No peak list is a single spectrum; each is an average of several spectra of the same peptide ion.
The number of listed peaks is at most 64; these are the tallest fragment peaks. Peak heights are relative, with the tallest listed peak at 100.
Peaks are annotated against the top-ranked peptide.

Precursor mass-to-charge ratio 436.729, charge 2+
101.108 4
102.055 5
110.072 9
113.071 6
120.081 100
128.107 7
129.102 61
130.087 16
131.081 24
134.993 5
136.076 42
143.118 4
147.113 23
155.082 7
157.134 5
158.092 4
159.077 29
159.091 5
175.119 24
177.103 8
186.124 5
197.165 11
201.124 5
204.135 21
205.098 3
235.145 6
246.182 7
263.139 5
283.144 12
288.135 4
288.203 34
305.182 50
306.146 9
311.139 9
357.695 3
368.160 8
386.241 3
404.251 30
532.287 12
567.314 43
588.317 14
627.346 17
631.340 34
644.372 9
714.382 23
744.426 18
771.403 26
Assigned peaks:
y1	147.113
y2	204.135
y3	305.182
y4	404.251
y5	567.314
y6	714.382
y6^2	357.695
y7	771.403
b2	159.077
b3	306.146
y1-18	129.102
y1-17	130.087
y2-18	186.124
y4-18	386.241
b3-18	288.135
a2	131.081
int(GF-28)	177.103
int(VT)	201.124
int(GF)	205.098
int(YV-28)	235.145
int(YV)	263.139
int(FY-28)	283.144
int(FY)	311.139
int(GFY)	368.160
immonium K	101.108
immonium F	120.081
immonium Y	136.076
Call: TGFYVTGK (prob. 0.99)
Theoretical neutral mass: 871.4440 Da
Matched intensity: 71%
Bond coverage: 7 of 7

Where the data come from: The sample comes from Escherichia coli. Fragmentation type: HCD.